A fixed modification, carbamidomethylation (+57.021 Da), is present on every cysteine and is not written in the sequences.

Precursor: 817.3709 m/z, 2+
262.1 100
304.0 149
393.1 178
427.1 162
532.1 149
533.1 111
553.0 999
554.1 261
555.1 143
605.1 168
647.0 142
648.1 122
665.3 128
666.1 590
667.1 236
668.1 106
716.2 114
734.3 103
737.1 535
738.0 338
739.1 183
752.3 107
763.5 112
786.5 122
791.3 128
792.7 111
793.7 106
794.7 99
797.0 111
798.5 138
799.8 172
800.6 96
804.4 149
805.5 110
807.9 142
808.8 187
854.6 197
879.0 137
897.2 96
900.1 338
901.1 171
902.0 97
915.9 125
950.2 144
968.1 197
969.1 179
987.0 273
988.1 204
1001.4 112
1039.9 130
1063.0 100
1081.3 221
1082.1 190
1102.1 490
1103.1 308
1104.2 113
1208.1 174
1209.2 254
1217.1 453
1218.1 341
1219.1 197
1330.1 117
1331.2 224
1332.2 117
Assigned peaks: 553.0: y4, 666.1: y5, 737.1: y6, 900.1: y7, 1102.1: y9, 1217.1: y10, 304.0: b3, 532.1: b5, 647.0: b6, 897.2: b8, 968.1: b9, 1081.3: b10, 716.2: b7-H2O, 879.0: b8-H2O, 950.2: b9-H2O, 554.1: y4 M+1, 667.1: y5 M+1, 901.1: y7 M+1, 1082.1: b10 M+1, 1103.1: y9 M+1, 1218.1: y10 M+1
Leading candidate: FGVLDDSYALCMSR (prob. 99%)
Theoretical neutral mass: 1632.7276 Da; Error: -0.2 ppm; Share of listed intensity explained: 50%; Backbone bonds with an ion: 8 of 13; Precursor neutral mass: 1632.727 Da; Residues whose order the peaks leave open: F1-V3, C11-R14

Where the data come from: The peptides result from digestion with trypsin. The fragmentation method was CID. The fragment scans are low resolution (about ±0.5 m/z).